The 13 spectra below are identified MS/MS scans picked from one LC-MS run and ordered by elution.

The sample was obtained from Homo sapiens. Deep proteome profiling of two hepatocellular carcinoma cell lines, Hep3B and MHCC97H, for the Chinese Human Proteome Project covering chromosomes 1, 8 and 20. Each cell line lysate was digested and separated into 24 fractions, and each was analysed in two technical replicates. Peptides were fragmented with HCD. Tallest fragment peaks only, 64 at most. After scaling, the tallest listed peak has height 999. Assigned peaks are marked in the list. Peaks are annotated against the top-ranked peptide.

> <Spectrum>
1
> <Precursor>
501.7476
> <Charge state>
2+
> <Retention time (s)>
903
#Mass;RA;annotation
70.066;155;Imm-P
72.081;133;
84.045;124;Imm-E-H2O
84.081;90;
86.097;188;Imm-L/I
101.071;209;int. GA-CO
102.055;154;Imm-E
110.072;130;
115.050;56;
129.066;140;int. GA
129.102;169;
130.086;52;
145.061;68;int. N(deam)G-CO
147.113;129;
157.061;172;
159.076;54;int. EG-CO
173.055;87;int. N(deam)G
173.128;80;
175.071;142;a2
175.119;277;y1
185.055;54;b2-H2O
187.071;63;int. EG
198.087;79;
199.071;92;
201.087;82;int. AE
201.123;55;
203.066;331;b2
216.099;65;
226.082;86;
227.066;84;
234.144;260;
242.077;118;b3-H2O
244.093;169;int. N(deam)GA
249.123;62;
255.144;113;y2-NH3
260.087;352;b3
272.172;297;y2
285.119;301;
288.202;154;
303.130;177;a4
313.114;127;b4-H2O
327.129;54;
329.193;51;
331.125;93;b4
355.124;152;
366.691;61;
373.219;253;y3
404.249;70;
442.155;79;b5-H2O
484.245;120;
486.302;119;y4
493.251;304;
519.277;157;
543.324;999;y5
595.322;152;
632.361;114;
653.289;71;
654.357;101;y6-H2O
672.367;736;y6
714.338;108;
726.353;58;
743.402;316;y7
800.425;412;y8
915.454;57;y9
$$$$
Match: SN(deam)GAEGLTPR (very strong, 99%)

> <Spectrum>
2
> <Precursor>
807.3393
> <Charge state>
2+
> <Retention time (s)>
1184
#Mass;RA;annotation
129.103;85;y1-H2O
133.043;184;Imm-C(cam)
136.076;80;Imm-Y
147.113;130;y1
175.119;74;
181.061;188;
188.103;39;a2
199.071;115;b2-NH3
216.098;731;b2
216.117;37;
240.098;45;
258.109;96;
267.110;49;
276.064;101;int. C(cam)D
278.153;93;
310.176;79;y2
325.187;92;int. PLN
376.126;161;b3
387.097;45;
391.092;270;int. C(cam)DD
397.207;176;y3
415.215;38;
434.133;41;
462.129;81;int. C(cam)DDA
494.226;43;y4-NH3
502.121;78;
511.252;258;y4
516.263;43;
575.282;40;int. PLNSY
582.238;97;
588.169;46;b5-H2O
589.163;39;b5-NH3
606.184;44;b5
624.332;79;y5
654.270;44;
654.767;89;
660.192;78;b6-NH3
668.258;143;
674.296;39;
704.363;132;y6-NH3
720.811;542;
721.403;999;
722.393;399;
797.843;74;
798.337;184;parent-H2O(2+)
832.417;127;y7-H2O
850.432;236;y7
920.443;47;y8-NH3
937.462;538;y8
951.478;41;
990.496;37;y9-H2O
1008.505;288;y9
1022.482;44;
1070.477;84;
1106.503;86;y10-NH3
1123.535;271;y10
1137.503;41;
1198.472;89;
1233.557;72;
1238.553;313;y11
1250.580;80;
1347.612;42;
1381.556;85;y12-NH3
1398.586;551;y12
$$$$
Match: SQC(cam)DDASEPLNSYK (very strong, 99%)

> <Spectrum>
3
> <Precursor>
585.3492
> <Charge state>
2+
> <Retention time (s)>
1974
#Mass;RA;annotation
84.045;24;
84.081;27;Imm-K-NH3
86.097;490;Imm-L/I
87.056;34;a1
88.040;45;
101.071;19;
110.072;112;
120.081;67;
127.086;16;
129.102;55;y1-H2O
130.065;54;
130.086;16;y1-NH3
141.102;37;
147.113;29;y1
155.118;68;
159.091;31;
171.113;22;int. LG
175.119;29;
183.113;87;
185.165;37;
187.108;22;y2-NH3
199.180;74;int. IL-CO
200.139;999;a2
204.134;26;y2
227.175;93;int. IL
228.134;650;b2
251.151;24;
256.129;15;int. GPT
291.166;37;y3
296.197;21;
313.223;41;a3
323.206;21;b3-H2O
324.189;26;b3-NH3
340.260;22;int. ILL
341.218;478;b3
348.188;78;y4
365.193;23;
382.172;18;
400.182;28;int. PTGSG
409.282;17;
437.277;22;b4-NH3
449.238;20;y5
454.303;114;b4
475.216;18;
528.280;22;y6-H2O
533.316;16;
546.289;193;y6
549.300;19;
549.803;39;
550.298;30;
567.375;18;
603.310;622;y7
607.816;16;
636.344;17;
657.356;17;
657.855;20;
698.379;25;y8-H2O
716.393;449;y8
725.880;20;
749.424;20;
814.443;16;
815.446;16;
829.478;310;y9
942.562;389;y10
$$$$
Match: NILLLGPTGSGK (very strong, 99%)

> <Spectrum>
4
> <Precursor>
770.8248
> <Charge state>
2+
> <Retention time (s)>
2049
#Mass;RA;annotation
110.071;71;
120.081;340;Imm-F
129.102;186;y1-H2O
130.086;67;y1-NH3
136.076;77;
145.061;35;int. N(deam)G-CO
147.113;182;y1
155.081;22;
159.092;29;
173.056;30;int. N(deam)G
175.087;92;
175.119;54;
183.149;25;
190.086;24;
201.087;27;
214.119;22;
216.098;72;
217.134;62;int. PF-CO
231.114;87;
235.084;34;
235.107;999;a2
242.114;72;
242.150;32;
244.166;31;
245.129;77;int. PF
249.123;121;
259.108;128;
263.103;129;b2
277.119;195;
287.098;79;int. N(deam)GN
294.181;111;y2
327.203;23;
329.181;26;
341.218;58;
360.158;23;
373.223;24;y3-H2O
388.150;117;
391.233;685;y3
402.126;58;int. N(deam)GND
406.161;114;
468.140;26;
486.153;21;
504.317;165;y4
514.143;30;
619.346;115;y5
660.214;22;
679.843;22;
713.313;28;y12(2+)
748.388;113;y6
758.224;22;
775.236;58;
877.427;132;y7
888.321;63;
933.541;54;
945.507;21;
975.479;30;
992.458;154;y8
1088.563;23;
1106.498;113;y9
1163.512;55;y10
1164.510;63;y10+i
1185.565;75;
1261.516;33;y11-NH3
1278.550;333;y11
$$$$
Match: DFN(deam)GNDEEDLPFK (very strong, 98%)

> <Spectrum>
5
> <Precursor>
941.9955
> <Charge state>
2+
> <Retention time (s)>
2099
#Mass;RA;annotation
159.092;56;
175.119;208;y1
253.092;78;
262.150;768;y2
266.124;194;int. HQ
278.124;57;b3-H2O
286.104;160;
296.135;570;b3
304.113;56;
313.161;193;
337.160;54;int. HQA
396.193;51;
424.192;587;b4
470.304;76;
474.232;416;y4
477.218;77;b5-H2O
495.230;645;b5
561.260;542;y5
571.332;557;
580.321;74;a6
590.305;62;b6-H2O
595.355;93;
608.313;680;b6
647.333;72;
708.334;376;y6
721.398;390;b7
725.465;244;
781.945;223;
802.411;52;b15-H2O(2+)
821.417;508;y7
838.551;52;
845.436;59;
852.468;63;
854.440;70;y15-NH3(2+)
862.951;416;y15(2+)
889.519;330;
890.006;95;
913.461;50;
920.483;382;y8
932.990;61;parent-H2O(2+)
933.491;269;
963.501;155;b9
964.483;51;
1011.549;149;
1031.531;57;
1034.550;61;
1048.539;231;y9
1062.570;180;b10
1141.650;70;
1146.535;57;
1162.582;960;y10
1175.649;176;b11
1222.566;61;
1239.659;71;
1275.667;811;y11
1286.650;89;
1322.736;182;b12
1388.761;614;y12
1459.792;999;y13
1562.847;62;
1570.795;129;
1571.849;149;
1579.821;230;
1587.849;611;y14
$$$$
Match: TGHQALINQVLFSPDSR (very strong, 99%)

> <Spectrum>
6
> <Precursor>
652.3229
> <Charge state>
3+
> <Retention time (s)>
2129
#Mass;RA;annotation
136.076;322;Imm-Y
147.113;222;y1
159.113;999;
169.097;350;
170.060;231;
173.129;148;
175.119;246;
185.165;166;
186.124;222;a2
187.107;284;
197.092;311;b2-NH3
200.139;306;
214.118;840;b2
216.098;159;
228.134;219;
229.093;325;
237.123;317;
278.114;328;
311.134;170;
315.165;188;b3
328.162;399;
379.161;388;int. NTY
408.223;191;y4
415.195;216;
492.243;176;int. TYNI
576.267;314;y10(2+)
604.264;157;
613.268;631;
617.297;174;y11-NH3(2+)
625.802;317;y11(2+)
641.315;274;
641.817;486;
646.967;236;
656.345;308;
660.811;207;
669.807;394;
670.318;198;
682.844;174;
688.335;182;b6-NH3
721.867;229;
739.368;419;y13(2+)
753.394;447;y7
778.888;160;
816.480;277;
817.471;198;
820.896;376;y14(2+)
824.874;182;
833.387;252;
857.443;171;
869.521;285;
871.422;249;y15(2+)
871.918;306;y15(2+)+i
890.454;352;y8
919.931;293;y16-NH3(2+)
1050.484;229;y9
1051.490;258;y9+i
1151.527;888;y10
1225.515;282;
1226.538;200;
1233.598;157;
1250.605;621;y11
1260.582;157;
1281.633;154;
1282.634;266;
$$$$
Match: VNTYNIVTC(cam)HTPFGGFK (very strong, 99%)

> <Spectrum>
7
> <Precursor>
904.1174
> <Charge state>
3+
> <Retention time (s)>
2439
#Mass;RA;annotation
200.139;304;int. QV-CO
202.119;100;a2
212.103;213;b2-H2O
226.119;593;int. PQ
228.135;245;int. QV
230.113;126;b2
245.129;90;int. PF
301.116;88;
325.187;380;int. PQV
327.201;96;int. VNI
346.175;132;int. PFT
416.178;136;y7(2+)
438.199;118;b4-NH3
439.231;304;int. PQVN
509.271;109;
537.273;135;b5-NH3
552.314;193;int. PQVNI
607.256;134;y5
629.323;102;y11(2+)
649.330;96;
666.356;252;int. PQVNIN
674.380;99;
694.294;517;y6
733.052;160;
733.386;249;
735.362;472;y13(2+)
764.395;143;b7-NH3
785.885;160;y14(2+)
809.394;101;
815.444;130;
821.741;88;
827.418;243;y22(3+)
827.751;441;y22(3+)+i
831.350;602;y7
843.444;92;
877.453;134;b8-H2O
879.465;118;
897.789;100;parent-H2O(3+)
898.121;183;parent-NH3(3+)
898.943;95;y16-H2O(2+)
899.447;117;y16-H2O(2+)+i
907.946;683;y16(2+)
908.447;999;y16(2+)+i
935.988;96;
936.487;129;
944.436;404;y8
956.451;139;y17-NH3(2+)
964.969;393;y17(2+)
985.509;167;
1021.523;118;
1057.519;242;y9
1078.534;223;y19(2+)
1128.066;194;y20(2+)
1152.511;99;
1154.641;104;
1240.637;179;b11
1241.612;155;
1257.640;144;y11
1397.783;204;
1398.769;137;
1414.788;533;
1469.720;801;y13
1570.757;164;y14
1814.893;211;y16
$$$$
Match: QTPQVNINPFTPDSLLLHSSGQC(cam)R as its M+1 isotope (strong, 90%)

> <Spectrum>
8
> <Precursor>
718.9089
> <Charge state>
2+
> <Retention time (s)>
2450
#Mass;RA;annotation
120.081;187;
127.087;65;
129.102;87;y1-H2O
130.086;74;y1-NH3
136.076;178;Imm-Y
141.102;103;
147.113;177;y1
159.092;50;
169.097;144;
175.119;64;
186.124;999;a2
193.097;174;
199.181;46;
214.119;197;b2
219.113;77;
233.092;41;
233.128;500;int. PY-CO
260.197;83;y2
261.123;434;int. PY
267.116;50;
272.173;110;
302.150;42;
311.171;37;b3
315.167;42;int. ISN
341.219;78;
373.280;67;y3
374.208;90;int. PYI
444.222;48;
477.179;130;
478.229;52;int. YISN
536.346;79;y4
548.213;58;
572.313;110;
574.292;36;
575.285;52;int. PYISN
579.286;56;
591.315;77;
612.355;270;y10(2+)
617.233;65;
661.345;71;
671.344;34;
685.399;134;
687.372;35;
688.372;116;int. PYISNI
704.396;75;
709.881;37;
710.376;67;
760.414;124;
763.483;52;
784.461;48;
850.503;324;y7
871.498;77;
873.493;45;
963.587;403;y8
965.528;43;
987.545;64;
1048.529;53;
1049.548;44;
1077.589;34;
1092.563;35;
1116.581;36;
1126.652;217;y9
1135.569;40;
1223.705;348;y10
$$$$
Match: NVPYISNIYLIK (very strong, 99%)

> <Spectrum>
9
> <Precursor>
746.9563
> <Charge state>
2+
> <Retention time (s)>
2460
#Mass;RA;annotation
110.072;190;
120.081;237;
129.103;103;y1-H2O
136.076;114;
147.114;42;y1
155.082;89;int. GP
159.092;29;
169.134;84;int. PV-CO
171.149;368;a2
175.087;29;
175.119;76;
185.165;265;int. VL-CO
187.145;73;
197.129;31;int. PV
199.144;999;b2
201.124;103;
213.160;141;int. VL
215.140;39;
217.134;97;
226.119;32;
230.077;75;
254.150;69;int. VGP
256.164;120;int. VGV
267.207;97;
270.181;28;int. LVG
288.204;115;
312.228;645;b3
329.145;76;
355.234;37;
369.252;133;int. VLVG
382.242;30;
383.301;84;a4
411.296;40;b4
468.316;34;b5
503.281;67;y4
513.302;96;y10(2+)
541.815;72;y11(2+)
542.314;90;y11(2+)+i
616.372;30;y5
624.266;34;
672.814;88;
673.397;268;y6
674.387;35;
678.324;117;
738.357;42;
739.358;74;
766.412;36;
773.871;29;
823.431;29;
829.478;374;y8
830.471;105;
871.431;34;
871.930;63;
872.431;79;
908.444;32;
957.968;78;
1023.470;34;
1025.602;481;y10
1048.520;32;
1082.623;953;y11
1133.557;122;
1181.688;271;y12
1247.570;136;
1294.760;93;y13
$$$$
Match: VVLVGPVGVGLNELK (very strong, 99%)

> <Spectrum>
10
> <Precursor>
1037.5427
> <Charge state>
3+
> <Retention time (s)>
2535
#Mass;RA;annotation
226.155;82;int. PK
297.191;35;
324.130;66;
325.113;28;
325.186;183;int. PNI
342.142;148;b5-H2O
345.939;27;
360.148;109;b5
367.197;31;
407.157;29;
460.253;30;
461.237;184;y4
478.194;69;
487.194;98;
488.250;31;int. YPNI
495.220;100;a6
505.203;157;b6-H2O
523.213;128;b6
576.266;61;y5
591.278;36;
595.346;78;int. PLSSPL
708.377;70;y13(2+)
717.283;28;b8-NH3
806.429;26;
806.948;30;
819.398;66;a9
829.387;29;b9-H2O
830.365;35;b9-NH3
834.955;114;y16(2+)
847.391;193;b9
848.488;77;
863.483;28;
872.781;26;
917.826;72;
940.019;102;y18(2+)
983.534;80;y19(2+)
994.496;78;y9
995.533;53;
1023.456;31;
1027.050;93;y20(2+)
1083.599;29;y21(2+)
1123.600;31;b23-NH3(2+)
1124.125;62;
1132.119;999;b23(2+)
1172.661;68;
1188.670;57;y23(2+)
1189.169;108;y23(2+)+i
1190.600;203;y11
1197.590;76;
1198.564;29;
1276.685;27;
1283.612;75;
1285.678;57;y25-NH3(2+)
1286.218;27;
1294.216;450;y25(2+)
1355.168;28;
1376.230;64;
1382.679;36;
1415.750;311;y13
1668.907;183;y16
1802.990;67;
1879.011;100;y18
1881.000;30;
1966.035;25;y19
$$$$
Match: SSGGAYPNIPLSSPLPGVPKPVFATVDGQEK as its M+1 isotope (strong, 90%)

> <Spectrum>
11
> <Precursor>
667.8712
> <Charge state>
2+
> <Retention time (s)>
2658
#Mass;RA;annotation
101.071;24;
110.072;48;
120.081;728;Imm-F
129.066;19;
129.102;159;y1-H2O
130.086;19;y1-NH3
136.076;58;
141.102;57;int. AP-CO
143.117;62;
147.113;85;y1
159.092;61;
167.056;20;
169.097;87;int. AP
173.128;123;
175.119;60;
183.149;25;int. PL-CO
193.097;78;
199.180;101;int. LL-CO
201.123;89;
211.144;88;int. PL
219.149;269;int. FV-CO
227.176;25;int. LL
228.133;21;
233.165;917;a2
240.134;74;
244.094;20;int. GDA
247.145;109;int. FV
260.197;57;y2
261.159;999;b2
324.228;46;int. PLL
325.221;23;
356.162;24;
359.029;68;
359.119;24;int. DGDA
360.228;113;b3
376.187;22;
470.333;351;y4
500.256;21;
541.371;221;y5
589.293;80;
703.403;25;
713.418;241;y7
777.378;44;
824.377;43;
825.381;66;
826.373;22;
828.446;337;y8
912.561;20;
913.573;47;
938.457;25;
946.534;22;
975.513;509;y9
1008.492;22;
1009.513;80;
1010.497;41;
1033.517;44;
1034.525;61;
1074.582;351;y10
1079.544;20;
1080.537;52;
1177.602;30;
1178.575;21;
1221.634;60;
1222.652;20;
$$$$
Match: IFVFDGDAPLLK (very strong, 99%)

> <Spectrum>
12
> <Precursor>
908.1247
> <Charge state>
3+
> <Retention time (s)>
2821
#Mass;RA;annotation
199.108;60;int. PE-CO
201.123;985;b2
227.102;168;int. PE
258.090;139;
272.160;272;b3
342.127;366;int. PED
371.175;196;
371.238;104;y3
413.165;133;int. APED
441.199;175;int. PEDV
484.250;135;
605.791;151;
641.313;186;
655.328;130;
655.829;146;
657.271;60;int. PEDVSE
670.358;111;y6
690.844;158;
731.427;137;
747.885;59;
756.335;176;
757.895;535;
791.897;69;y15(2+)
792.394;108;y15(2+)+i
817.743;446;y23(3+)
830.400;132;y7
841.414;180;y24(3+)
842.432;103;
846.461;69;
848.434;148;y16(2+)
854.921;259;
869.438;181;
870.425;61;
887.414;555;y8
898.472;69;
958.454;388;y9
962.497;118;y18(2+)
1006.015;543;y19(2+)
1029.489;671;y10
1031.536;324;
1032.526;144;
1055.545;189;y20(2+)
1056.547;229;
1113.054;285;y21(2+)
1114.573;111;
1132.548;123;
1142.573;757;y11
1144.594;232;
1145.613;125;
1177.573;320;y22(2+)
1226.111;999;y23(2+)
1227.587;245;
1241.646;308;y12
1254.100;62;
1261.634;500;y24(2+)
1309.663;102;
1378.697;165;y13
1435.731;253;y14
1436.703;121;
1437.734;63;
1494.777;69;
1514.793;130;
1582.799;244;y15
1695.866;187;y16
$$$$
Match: TVAPEDVSEVIFGHVLAAGC(cam)GQNPVR (very strong, 99%)

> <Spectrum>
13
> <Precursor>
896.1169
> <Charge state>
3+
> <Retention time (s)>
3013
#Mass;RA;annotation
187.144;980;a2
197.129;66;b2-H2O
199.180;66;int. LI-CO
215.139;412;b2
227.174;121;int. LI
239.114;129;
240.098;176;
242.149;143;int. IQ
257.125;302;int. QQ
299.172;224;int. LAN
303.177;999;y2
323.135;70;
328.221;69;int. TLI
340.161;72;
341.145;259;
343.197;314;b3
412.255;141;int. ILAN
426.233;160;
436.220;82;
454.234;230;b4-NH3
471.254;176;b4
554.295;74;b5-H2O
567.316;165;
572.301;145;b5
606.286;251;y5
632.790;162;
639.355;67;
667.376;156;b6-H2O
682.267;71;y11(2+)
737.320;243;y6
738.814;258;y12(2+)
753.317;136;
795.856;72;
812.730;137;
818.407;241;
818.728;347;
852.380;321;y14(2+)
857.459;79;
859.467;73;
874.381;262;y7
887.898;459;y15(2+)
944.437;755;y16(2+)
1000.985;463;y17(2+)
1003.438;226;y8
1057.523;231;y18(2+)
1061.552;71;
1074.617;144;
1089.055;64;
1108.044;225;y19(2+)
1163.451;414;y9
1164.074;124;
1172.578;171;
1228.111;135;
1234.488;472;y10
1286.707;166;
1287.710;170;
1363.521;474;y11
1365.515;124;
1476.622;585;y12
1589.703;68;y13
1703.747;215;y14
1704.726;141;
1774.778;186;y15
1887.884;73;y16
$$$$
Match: TIQQTLILANILEAC(cam)EHMTSDQR as its M+1 isotope (strong, 90%)